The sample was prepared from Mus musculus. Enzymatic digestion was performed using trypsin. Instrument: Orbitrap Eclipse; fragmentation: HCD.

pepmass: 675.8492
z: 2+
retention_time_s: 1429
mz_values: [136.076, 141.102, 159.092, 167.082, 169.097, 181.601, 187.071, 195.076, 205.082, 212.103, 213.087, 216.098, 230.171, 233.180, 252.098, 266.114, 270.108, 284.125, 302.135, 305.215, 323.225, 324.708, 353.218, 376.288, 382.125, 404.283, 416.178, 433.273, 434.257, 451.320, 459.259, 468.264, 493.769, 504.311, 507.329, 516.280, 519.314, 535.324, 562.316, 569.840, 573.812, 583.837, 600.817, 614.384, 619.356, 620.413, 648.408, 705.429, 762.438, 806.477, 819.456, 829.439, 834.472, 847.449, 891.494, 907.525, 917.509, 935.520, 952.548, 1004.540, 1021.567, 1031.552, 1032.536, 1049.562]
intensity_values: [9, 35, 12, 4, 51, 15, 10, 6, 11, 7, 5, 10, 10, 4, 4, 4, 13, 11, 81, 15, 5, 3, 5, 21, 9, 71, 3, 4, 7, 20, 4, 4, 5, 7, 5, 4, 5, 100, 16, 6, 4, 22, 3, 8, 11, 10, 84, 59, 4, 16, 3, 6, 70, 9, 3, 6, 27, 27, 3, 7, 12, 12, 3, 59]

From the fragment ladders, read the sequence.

Precursor m/z = 675.8492, charge = 2+, neutral mass = 1349.684 Da.

y series | from C-terminus | start H2O + H+ (19.018):
y ion 205.082: +186.064 = a gap, perhaps W, or A + D, or E + G
y ion 302.135: +97.053 = P
y ion 416.178: +114.043 = N
From: last y ion; to: whole peptide (MH+); difference: 934.51 = a gap, not read here

b ions, from the N-terminus, starting at a proton (1.007):
b1 404.283: +403.276 = V with the terminal +304.21
b2 535.324: +131.041 = M
b3 648.408: +113.084 = L/I
b4 705.429: +57.021 = G
b5 834.472: +129.043 = E
b6 935.520: +101.048 = T
b7 1049.562: +114.042 = N
Subtract the last b ion from the whole peptide (MH+, less water): 283.12 = a gap, perhaps P + W

These singly charged ions give only part of the sequence: (tmtpro)-VMLGETNP(186.064 Da). Mass does not tell L from I, so L stands for either.

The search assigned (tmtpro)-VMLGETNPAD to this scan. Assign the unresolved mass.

186.064: AD, 186.064 by calculation
Total: 1349.682 Da calculated, 1349.684 Da from the precursor.

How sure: 99%
Identified fragments:
141.102: int PA-28
169.097: int PA
187.071: y2-18
205.082: y2
212.103: int NP
216.098: int TN
284.125: y3-18
302.135: y3
305.215: cleaved tag
376.288: a1
404.283: b1
416.178: y4
507.329: a2
535.324: b2
620.413: a3
648.408: b3
705.429: b4
806.477: a5
834.472: b5
907.525: a6
917.509: b6-18
935.520: b6
1021.567: a7
1031.552: b7-18
1032.536: b7-17
1049.562: b7